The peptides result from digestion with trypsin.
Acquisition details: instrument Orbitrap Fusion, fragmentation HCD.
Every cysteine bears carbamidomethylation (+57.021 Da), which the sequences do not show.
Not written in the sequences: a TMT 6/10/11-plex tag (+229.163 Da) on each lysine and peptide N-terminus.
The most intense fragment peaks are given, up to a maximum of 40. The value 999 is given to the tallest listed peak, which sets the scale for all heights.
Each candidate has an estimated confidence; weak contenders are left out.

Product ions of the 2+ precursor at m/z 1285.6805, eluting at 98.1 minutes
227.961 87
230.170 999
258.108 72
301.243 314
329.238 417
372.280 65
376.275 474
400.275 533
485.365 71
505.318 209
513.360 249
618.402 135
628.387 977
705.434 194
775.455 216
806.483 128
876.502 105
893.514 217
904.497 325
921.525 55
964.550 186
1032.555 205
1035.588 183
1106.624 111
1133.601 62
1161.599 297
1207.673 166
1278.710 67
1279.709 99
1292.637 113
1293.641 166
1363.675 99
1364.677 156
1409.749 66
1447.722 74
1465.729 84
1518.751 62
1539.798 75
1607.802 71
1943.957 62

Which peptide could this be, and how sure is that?
VALDFEQEMATAAASTSLEK (secure, 99%)

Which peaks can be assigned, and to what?
230.170	tag ion
258.108	EQ internal
301.243	a1
329.238	b1
372.280	a2
376.275	y1
400.275	b2
485.365	a3
505.318	y2
513.360	b3
618.402	y3
628.387	b4
705.434	y4
775.455	b5
806.483	y5
876.502	a6
893.514	y6
904.497	b6
964.550	y7
1032.555	b7
1035.588	y8
1106.624	y9
1133.601	a8
1161.599	b8
1207.673	y10
1278.710	y11
1279.709	y11 13C
1292.637	b9
1293.641	b9 13C
1363.675	b10
1364.677	b10 13C
1409.749	y12

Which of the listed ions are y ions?
y1, y2, y3, y4, y5, y6, y7, y8, y9, y10, y11 and y12.